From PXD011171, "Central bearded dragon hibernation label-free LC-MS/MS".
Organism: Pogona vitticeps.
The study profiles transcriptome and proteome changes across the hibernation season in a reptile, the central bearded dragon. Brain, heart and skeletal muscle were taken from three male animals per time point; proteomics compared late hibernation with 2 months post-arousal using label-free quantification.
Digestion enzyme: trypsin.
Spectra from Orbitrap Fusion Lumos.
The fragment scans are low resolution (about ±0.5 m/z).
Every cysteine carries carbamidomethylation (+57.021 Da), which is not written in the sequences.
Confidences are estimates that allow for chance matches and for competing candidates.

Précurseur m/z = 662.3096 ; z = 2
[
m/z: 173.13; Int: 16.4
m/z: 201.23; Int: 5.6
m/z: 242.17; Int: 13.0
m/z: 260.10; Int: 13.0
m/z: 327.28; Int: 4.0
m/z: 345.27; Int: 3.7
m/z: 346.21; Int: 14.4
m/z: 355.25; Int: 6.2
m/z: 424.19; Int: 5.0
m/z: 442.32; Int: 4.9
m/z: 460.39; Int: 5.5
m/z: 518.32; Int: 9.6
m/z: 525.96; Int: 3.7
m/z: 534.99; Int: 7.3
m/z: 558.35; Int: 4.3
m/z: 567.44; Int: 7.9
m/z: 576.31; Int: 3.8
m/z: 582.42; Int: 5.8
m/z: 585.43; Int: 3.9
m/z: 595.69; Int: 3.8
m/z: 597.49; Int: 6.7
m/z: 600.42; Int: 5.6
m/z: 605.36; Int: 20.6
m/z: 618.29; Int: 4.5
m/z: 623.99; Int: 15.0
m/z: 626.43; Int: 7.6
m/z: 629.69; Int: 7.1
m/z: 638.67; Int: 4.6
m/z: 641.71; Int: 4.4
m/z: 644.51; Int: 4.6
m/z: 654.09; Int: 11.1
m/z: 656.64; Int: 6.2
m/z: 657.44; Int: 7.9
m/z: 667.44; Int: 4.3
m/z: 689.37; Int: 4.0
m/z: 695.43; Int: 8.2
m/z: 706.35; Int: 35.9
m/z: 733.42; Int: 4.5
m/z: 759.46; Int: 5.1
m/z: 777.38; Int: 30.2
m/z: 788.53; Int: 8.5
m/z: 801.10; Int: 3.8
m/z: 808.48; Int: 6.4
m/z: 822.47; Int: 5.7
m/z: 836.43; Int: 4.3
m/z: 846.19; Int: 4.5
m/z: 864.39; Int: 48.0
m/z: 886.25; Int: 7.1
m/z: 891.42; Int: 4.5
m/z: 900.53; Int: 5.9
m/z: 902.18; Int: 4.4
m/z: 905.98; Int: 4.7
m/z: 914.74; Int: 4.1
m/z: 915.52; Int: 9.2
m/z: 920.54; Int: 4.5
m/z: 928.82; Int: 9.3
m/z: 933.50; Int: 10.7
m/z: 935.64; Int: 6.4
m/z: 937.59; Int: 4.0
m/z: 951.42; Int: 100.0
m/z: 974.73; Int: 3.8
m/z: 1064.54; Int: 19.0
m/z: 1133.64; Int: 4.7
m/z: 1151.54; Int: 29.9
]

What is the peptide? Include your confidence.
TASLSSATSGDGNR (almost certain)

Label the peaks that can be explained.
y3 +GNR	346.21
y5 +GD	518.32
y6 +S	605.36
y7 +T	706.35
y8 +A	777.38
y9 +S	864.39
y10 +S	951.42
y11 +L	1064.54
y12 +S	1151.54
y12++	576.31
b2 +TA	173.13
b3 +S	260.10
b5 +LS	460.39
b7 +SA	618.29
y7-NH3	689.37
y8-H2O	759.46
y10-H2O	933.50
y12-H2O	1133.64
b3-H2O	242.17
b4-H2O	355.25
b5-H2O	442.32
b7-H2O	600.42
b9-H2O	788.53
a4	345.27
prec-NH3++	654.09

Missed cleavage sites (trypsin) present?
No.

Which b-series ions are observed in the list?
b2, b3, b5 and b7.

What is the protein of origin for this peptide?
Protein NDRG2 (NDRG2, A0A6J0UQN3), residues 345 to 358.

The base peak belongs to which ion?
That's y10 at m/z 951.42, in other words the last 10 residues (SSATSGDGNR), charge 1+.